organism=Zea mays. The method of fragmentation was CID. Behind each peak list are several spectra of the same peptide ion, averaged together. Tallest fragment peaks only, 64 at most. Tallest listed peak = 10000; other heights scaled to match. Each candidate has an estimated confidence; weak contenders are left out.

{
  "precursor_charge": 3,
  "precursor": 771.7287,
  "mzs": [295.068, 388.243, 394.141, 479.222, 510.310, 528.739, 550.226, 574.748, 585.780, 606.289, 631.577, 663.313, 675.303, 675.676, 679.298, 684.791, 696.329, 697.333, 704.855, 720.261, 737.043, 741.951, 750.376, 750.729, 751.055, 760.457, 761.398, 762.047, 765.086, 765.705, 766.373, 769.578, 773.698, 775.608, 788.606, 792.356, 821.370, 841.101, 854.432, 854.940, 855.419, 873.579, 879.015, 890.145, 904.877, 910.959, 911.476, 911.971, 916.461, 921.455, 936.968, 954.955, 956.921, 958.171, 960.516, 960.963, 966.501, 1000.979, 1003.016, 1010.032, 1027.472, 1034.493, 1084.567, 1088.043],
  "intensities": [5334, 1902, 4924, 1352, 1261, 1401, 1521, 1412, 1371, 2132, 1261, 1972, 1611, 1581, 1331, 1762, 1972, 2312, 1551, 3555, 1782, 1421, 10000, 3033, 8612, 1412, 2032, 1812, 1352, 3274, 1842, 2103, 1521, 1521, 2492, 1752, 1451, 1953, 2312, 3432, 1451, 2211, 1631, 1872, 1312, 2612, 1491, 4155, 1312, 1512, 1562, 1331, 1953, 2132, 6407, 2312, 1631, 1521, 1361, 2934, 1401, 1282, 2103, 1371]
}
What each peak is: {"y13++": 704.855, "y14++": 761.398, "y16++": 854.432, "y17++": 910.959, "y18++": 960.516, "y19++": 1010.032, "b2": 295.068, "b3": 394.141, "b5": 606.289, "b6": 663.313, "b7": 792.356, "b13++": 696.329, "b15++": 821.370, "b19++": 1027.472, "y9-NH3": 1034.493, "p-CH4SO+++": 750.376, "p-H2O+++": 765.705, "y16++ M+1": 854.940}
Matches: {"M[Oxidation]M[Oxidation]VVLGELGGKDEYSLVEALK": "near certain, 99%"}
Calculated mass: 2312.1644 Da
Share of listed intensity explained: 39%
Backbone bonds with an ion: 10 of 20
Residues whose order the peaks leave open: G9-E13, Y14-S15, L16-A19, L20-K21